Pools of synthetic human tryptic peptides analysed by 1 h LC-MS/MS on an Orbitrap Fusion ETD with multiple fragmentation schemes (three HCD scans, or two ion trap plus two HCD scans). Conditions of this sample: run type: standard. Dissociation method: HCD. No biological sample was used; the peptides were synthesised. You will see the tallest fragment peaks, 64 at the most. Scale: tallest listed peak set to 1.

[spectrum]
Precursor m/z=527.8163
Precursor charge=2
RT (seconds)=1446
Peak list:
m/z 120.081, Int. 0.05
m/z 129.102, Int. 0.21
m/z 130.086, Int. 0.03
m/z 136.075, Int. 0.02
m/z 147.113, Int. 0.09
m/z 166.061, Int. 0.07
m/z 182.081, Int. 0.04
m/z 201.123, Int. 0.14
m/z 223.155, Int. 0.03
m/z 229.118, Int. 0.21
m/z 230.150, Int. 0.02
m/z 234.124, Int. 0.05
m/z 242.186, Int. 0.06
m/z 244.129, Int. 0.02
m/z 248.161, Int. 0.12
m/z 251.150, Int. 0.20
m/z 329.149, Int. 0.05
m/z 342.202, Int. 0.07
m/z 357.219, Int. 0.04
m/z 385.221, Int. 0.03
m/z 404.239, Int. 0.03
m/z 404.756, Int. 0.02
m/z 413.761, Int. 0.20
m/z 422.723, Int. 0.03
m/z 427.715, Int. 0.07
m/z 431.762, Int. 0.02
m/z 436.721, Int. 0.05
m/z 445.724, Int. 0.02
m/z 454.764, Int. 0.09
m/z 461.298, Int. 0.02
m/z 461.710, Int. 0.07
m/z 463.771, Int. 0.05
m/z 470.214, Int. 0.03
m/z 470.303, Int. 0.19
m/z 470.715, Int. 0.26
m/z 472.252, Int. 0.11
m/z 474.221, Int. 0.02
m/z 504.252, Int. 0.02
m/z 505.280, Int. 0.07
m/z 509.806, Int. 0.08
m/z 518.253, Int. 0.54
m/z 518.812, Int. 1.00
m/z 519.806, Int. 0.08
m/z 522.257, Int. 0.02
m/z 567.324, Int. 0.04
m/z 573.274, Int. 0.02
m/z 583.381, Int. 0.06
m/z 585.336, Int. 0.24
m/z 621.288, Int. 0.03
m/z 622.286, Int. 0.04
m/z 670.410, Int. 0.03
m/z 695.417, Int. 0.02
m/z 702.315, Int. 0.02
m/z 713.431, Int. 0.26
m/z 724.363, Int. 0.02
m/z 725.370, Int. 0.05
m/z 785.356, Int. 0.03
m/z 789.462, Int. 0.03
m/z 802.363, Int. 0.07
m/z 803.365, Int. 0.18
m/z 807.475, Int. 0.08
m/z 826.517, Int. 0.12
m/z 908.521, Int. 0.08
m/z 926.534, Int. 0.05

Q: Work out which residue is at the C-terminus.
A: Lysine, written K.

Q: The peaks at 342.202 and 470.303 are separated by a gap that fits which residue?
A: The gap comes to 128.101. The residue that fits is lysine (K), residue mass 128.095.

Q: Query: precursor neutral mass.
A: Evaluating 2 × (m/z − 1.00728) gives 1053.618 Da.

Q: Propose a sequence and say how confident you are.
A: DLLKISHTK
How sure: 99%

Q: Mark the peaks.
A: 147.113 is y1; 248.161 is y2; 385.221 is y3; 472.252 is y4; 585.336 is y5; 713.431 is y6; 357.219 is y6^2; 826.517 is y7; 413.761 is y7^2; 229.118 is b2; 342.202 is b3; 470.303 is b4; 583.381 is b5; 670.410 is b6; 807.475 is b7; 404.239 is b7^2; 908.521 is b8; 454.764 is b8^2; 129.102 is y1-H2O; 130.086 is y1-NH3; 230.150 is y2-H2O; 567.324 is y5-H2O; 695.417 is y6-H2O; 404.756 is y7-H2O^2; 461.298 is y8-H2O^2; 789.462 is b7-H2O; 201.123 is a2; 518.812 is parent-H2O^2; 242.186 is internal LK

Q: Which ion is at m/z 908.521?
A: The peak at m/z 908.521 is b8: the first 8 residues (DLLKISHT), charge 1+.